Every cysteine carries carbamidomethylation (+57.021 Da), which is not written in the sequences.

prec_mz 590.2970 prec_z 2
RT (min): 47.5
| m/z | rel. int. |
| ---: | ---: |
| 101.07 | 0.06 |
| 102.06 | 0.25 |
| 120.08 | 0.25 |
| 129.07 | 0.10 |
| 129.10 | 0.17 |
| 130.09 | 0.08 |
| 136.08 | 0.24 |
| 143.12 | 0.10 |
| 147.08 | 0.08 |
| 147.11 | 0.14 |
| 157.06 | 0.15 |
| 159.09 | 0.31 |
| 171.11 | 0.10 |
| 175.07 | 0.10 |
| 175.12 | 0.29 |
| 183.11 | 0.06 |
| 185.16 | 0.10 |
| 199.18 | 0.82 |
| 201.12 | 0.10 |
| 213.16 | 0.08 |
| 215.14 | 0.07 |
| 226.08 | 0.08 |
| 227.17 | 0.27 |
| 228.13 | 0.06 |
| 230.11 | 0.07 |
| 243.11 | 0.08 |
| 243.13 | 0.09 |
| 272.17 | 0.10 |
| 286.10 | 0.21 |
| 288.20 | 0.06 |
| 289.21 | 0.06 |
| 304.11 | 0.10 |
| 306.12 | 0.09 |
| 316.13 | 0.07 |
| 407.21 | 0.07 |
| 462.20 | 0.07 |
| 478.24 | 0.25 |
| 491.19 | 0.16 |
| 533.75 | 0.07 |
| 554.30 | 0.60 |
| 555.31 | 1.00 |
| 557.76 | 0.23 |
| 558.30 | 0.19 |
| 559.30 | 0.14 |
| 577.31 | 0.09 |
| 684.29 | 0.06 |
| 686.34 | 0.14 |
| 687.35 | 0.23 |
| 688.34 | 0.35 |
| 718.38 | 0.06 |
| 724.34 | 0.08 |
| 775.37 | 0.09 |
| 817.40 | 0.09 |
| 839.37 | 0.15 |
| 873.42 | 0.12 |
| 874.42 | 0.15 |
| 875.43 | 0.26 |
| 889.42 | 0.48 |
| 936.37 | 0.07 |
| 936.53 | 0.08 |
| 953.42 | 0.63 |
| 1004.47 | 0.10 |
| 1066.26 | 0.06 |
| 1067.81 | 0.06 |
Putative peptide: IINDM[+15.9949]VATMR
Match confidence: 0.99
Calculated monoisotopic mass: 1178.5788 Da
Precursor mass error: +0.6 ppm
Order not fixed by the main ion series: none
Ions assigned: 175.12 [y1], 199.18 [a2], 227.17 [b2], 407.21 [y3], 478.24 [y4], 533.75 [y9²⁺], 559.30 [y5-H2O], 577.31 [y5], 724.34 [y6], 839.37 [y7], 874.42 [b8], 889.42 [y8-CH4SO], 953.42 [y8]

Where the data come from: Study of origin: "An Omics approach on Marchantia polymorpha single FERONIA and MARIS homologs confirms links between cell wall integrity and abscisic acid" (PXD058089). The analysed material came from Marchantia polymorpha. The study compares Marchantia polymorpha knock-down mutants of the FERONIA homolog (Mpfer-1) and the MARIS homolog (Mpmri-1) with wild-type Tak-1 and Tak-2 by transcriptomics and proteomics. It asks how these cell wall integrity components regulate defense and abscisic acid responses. Sample conditions: run type: fraction series; material: thallus with rhizoids; pooled conditions: Tak-1, Tak-2, Mpfer-1, Mpmri-1; extract: strong cation exchange fractionation; fraction: SCX fraction 6. Protein digestion was performed with trypsin. The instrument in this experiment was Q Exactive Plus; ions were fragmented by HCD.